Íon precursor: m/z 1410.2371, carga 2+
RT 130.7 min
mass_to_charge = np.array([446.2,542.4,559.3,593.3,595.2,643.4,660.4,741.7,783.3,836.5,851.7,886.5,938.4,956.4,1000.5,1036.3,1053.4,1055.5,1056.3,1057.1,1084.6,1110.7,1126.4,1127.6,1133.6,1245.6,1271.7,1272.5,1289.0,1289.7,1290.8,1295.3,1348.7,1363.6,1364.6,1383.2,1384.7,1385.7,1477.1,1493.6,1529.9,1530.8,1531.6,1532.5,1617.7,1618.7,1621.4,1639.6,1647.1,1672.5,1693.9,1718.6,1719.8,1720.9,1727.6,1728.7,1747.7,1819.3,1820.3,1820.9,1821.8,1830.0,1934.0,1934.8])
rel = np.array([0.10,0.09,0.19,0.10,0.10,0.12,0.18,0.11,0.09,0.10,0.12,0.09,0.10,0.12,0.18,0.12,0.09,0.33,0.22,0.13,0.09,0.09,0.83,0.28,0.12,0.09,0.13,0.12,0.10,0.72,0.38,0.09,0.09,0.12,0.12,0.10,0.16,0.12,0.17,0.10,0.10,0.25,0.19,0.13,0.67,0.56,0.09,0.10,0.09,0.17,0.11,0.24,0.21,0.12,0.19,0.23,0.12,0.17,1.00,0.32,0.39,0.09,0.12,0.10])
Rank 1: LTTLQDNTITTSLQYAN(-nh3)GQITLNGQK
Probability correct: 25%
Could also be: LTTLQDNTITTSLQYANGQ(-nh3)ITLNGQK, 10%
Annotation, taking the likeliest candidate: 446.2 -> y4, 559.3 -> y5, 643.4 -> y6-NH3, 660.4 -> y6, 1000.5 -> b9, 1055.5 -> y10, 1084.6 -> b10-NH3, 1126.4 -> y11, 1127.6 -> y11 13C, 1271.7 -> b12-H2O or y12-H2O, 1289.7 -> y12 or b12, 1384.7 -> b13-H2O, 1530.8 -> b14 or y14, 1617.7 -> y15, 1618.7 -> y15 13C, 1693.9 -> b15

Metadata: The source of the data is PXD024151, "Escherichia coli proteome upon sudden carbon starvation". Species sampled: Escherichia coli. Recorded for this sample: material: cells. Proteins were cut into peptides with trypsin. Instrument used: LTQ Orbitrap Elite. Fragmentation used: CID. MS2 resolution: low (0.5 m/z tolerance).